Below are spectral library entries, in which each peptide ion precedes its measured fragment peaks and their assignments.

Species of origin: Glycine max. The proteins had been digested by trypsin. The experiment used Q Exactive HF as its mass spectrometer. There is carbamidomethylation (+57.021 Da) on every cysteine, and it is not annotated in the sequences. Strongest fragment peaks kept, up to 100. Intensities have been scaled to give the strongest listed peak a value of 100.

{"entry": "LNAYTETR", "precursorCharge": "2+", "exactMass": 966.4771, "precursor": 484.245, "masses": [70.066, 72.082, 84.045, 86.097, 88.040, 102.055, 110.072, 112.087, 129.066, 129.102, 131.118, 136.076, 141.066, 141.102, 147.113, 158.092, 169.097, 175.119, 183.112, 186.087, 195.076, 200.140, 207.113, 211.107, 218.149, 228.134, 231.097, 235.106, 237.124, 240.098, 254.149, 259.140, 276.166, 282.144, 299.171, 304.129, 405.208, 417.212, 444.243, 462.226, 506.184, 506.257, 651.301, 669.318, 740.356, 837.368, 854.398], "heights": [5, 3, 3, 100, 3, 3, 1, 1, 4, 3, 1, 11, 1, 4, 1, 9, 3, 11, 19, 3, 1, 7, 3, 16, 2, 31, 1, 1, 1, 1, 9, 7, 28, 2, 7, 3, 4, 8, 6, 1, 1, 32, 2, 17, 23, 2, 10], "assignment": ["", "", "immonium E-H2O", "immonium L/I", "", "immonium E", "", "immonium R-NH3", "", "", "", "immonium Y", "", "", "", "y1-NH3", "", "y1", "", "int(NA)", "", "a2", "int(AY-CO)", "b2-NH3", "", "b2", "int(TE)", "int(AY)", "", "", "", "y2-NH3", "y2", "b3-NH3", "b3", "", "y3", "", "", "", "", "y4", "", "y5", "y6", "y7-NH3", "y7"]}
Conf.: very strong, 99%

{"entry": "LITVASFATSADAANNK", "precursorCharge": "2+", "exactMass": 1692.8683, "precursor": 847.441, "masses": [120.080, 126.054, 129.102, 130.065, 130.086, 136.075, 138.054, 143.117, 147.112, 155.118, 157.134, 159.091, 168.065, 171.113, 173.129, 175.119, 183.149, 185.128, 185.164, 197.128, 199.180, 201.124, 202.082, 204.086, 207.112, 213.159, 215.103, 215.139, 226.117, 227.175, 244.129, 254.151, 261.156, 263.137, 272.161, 284.197, 288.135, 296.196, 306.146, 310.212, 328.222, 341.184, 344.146, 355.196, 358.174, 367.235, 375.199, 377.181, 381.248, 381.289, 383.193, 385.245, 409.281, 415.185, 427.293, 429.208, 446.238, 480.320, 488.240, 514.250, 517.274, 559.290, 601.333, 632.297, 672.377, 703.338, 720.326, 790.368, 857.388, 891.418, 962.452, 983.498, 1109.517, 1196.550, 1267.591, 1467.703], "heights": [19, 9, 27, 6, 6, 17, 19, 4, 17, 4, 4, 6, 4, 4, 42, 8, 7, 10, 20, 8, 100, 45, 4, 17, 6, 17, 5, 16, 4, 66, 6, 6, 26, 5, 38, 10, 5, 9, 7, 83, 63, 5, 5, 5, 9, 7, 38, 7, 7, 7, 5, 26, 23, 5, 8, 5, 35, 6, 25, 5, 57, 6, 7, 29, 6, 24, 9, 48, 9, 48, 59, 38, 34, 57, 65, 28], "assignment": ["immonium F", "", "y1-H2O", "", "y1-NH3", "", "", "int(VA-CO)", "y1", "", "", "", "", "int(VA)", "int(TV-CO)", "", "", "", "", "int(IT-H2O)", "a2", "int(TV)", "", "", "", "", "", "int(IT)", "", "b2", "y2-NH3", "int(TVA-H2O)", "y2", "", "int(TVA)", "", "int(ASF-H2O)", "", "int(ASF)", "b3-H2O", "b3", "", "", "", "y3-NH3", "", "y3", "int(ASFA)", "", "", "", "int(ITVA)", "b4-H2O", "", "b4", "y4-NH3", "y4", "b5-H2O", "", "", "y5", "", "", "y6", "", "y7", "", "y8", "", "y9", "y10", "", "y11", "y12", "y13", "y15"]}
Conf.: very strong, 99%

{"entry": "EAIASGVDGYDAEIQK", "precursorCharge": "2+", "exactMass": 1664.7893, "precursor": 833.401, "masses": [129.101, 130.086, 131.081, 136.075, 143.118, 147.112, 155.081, 157.133, 159.076, 173.091, 175.118, 183.076, 185.128, 187.070, 193.096, 198.087, 201.068, 201.086, 201.105, 207.982, 215.139, 216.097, 227.102, 240.134, 242.150, 244.130, 254.150, 256.165, 257.160, 258.143, 268.165, 270.107, 272.123, 275.170, 284.163, 286.176, 287.171, 288.119, 296.160, 314.170, 315.169, 316.113, 327.130, 336.117, 339.204, 341.145, 357.215, 359.157, 367.200, 383.193, 385.207, 388.255, 398.170, 416.176, 429.195, 430.192, 436.229, 440.214, 451.145, 454.230, 493.240, 511.253, 517.295, 522.187, 529.261, 536.201, 561.228, 588.333, 633.214, 650.279, 651.218, 691.785, 703.360, 764.316, 765.308, 789.305, 866.432, 876.345, 894.345, 923.443, 1038.469, 1137.551, 1194.563, 1281.596, 1334.613, 1335.615, 1352.625], "heights": [11, 2, 1, 7, 1, 8, 10, 9, 9, 28, 2, 19, 13, 2, 2, 3, 4, 100, 4, 2, 2, 2, 4, 2, 9, 3, 3, 4, 12, 21, 25, 4, 7, 20, 2, 3, 8, 8, 38, 38, 9, 9, 3, 2, 2, 4, 2, 17, 13, 2, 12, 32, 3, 2, 2, 3, 8, 4, 3, 3, 4, 4, 14, 3, 4, 4, 3, 27, 3, 3, 13, 3, 22, 3, 4, 3, 4, 4, 3, 35, 48, 12, 29, 32, 3, 4, 27], "assignment": ["y1-H2O", "y1-NH3", "int(AS-CO)", "immonium Y", "", "y1", "", "int(AI-CO)", "int(AS)", "a2", "", "b2-H2O", "int(AI)", "int(DA)", "", "int(ASG-H2O)", "", "b2", "", "", "", "int(ASG)", "", "", "int(IQ)", "int(SGV)", "", "int(AIA)", "y2-H2O", "y2-NH3", "", "", "int(GVD)", "y2", "", "a3", "", "", "b3-H2O", "b3", "", "int(DAE)", "", "int(DGY)", "", "", "a4", "int(SGVD)", "b4-H2O", "", "b4", "y3", "", "", "int(DAEI)", "", "", "", "int(DGYD)", "b5-H2O", "", "b6-H2O", "y4", "", "b6", "", "", "y5", "", "", "", "", "y6", "", "", "", "", "", "", "y8", "y9", "", "y11", "y12", "y13-H2O", "y13-H2O iso1", "y13"]}
Conf.: very strong, 99%

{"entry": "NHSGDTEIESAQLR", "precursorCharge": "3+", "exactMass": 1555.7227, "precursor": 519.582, "masses": [110.071, 112.087, 120.080, 129.065, 129.102, 130.049, 130.086, 131.081, 136.075, 147.112, 157.133, 158.092, 159.076, 169.133, 171.076, 175.105, 175.119, 183.112, 189.087, 197.128, 199.071, 200.102, 201.123, 211.143, 215.139, 217.081, 224.101, 233.132, 235.082, 237.123, 243.134, 252.109, 261.128, 261.158, 271.176, 287.134, 288.202, 291.121, 299.063, 310.176, 312.157, 321.130, 322.115, 339.140, 381.224, 382.208, 391.234, 396.163, 398.168, 399.235, 416.177, 416.260, 462.177, 470.269, 472.171, 487.298, 487.363, 490.174, 493.176, 493.326, 494.165, 511.188, 533.281, 556.322, 557.310, 559.188, 561.300, 568.214, 574.330, 576.221, 577.204, 592.392, 594.226, 595.222, 609.232, 612.236, 620.389, 637.214, 662.322, 685.365, 689.217, 696.259, 697.260, 703.372, 706.239, 713.278, 723.267, 724.259, 741.278, 775.361, 776.362, 777.352, 808.365, 816.456, 826.359, 837.350, 854.359, 889.444, 899.428, 1513.325], "heights": [9, 1, 7, 2, 7, 7, 2, 5, 6, 7, 5, 9, 2, 6, 3, 2, 31, 5, 2, 5, 6, 5, 5, 2, 11, 1, 1, 9, 17, 2, 7, 50, 1, 2, 7, 9, 18, 1, 2, 5, 1, 2, 2, 13, 2, 4, 1, 2, 2, 10, 2, 19, 1, 2, 2, 27, 2, 1, 2, 4, 6, 16, 2, 2, 2, 2, 5, 2, 100, 1, 6, 2, 24, 8, 2, 18, 7, 2, 1, 21, 2, 2, 4, 94, 7, 7, 26, 17, 65, 6, 9, 4, 4, 20, 2, 5, 11, 2, 5, 2], "assignment": ["immonium H", "immonium R-NH3", "", "", "", "", "", "int(SA-CO)", "", "", "", "y1-NH3", "int(SA)", "", "", "", "y1", "", "int(DT-CO)", "", "int(DT-H2O)", "int(AQ)", "", "", "int(EI-CO)", "int(DT)", "", "", "b2-NH3", "", "int(EI)", "b2", "", "", "y2-NH3", "int(SAQ)", "y2", "", "", "", "", "b3-H2O", "b3-NH3", "b3", "", "", "", "b4", "", "y3-NH3", "int(ESAQ)", "y3", "", "y4-NH3", "", "y4", "", "", "b5-H2O", "", "b5-NH3", "b5", "", "y5-H2O", "", "", "", "", "y5", "", "", "", "b6-H2O", "", "", "b6", "", "", "", "y6-H2O", "", "", "", "y6", "", "", "b7-H2O", "b7-NH3", "b7", "", "", "", "", "y7", "", "", "b8", "", "", ""]}
Conf.: very strong, 99%

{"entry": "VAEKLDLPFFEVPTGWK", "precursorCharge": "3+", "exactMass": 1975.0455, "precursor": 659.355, "masses": [136.075, 143.117, 145.097, 147.112, 149.625, 159.091, 169.133, 170.059, 171.112, 173.091, 175.118, 183.112, 183.149, 185.164, 197.128, 199.108, 199.178, 201.123, 211.144, 213.160, 215.139, 217.134, 225.122, 229.118, 233.163, 261.157, 277.118, 414.213, 588.314, 656.369, 687.384, 688.374, 769.450, 816.427, 963.491], "heights": [60, 13, 7, 11, 5, 34, 6, 17, 13, 6, 35, 8, 8, 8, 7, 9, 10, 17, 11, 7, 7, 15, 10, 8, 6, 9, 13, 14, 100, 10, 15, 10, 43, 35, 12], "assignment": ["", "a2", "", "y1", "", "immonium W", "int(VP-CO)", "", "b2", "", "", "", "int(LP-CO)", "", "int(VP)", "int(PT)", "", "int(LD-CO)", "int(LP)", "", "", "", "", "int(LD)", "", "", "int(FE)", "", "y5", "b6", "y6", "", "b7", "y7", "y8"]}
Conf.: very strong, 99%